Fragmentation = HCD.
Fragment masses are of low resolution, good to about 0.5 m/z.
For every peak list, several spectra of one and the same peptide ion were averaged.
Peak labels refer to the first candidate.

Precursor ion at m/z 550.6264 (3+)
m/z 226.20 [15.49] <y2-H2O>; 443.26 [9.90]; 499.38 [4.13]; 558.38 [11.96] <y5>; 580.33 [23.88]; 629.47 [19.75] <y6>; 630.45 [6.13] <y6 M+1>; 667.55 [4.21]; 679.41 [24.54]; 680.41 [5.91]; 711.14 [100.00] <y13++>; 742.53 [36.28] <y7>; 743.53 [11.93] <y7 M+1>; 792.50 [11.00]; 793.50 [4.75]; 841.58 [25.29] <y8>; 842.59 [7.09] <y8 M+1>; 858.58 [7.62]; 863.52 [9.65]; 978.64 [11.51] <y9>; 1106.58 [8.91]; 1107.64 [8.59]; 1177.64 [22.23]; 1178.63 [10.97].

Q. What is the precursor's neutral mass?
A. First m/z − 1.00728, then × 3: 1648.857 Da.

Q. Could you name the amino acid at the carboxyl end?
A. Lysine (K)

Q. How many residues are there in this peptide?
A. It contains 15 residues.

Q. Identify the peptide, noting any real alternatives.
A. TKPSEEHVIAGWAPK (almost certain)

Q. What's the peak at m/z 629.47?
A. Assignment for m/z 629.47: y6, i.e. the last 6 residues (AGWAPK), charge 1+.